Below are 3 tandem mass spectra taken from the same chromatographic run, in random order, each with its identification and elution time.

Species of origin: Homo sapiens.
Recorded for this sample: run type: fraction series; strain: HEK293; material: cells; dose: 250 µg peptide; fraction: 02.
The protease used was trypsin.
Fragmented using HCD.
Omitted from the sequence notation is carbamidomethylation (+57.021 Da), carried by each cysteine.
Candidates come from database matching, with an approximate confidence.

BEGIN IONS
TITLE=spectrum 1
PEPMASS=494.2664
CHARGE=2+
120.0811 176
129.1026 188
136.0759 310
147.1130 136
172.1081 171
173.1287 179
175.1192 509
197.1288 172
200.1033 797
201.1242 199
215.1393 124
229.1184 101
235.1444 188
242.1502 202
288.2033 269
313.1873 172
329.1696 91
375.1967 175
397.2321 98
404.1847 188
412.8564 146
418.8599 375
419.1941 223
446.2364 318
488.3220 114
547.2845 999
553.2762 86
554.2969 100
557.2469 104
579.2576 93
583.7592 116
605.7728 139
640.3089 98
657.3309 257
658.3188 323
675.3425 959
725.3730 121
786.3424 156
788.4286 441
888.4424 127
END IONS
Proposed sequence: [+43.0058]-GVLQTAAER
Probability correct: 0.99
Fragment annotation: 175.12 (y1+); 375.20 (y3+); 446.24 (y4+); 547.28 (y5+); 675.34 (y6+); 788.43 (y7+); 200.10 (b2+); 313.19 (b3+); 657.33 (y6-H2O+); 658.32 (y6-NH3+); 329.17 (y6-H2O++); 172.11 (a2+); 242.15 (internal LQ)
Retention time: 64.0 min

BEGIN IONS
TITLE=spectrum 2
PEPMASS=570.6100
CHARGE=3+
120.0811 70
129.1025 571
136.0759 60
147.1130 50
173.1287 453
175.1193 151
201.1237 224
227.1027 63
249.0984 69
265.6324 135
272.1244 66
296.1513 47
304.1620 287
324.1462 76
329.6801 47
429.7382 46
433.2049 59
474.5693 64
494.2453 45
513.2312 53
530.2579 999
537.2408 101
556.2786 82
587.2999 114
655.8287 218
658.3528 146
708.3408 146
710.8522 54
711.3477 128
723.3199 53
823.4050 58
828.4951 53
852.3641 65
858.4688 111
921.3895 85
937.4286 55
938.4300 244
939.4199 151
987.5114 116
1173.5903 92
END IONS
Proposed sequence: [+43.0058]-DIQHWESLKPEER
Probability correct: 0.99
Fragment annotation: 175.12 (y1+); 304.16 (y2+); 433.20 (y3+); 530.26 (y4+); 265.63 (y4++); 658.35 (y5+); 329.68 (y5++); 858.47 (y7+); 429.74 (y7++); 987.51 (y8+); 1173.59 (y9+); 587.30 (y9++); 655.83 (y10++); 272.12 (b2+); 537.24 (b4+); 723.32 (b5+); 852.36 (b6+); 513.23 (y4-NH3+); 710.85 (y11-H2O++); 711.35 (y11-NH3++); 921.39 (b7-H2O+); 173.13 (internal SL-CO); 201.12 (internal SL); 227.10 (internal PE); 296.15 (internal HW-CO); 324.15 (internal HW)
Retention time: 83.0 min

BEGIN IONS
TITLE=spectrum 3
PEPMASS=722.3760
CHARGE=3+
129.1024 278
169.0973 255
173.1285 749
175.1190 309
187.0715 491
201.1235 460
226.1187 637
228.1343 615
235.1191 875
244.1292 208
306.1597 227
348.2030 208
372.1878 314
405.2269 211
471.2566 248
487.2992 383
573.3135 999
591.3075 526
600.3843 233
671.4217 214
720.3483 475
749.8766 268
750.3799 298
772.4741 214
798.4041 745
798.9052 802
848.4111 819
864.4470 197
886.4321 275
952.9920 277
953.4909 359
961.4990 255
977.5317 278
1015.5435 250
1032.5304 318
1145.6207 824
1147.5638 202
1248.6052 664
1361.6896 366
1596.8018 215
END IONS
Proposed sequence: [+43.0058]-TVQVVPHITDAIQEWVMR
Probability correct: 0.99
Fragment annotation: 175.12 (y1+); 306.16 (y2+); 405.23 (y3+); 591.31 (y4+); 720.35 (y5+); 848.41 (y6+); 961.50 (y7+); 1032.53 (y8+); 1147.56 (y9+); 1248.61 (y10+); 1361.69 (y11+); 749.88 (y12++); 798.40 (y13++); 244.13 (b2+); 372.19 (b3+); 471.26 (b4+); 952.99 (y16-NH3++); 226.12 (b2-H2O+); 187.07 (internal DA); 228.13 (internal VQ); 235.12 (internal PH); 348.20 (internal PHI); 750.38 (y12++ isotope); 798.91 (y13++ isotope); 953.49 (y16-NH3++ isotope)
Retention time: 194.4 min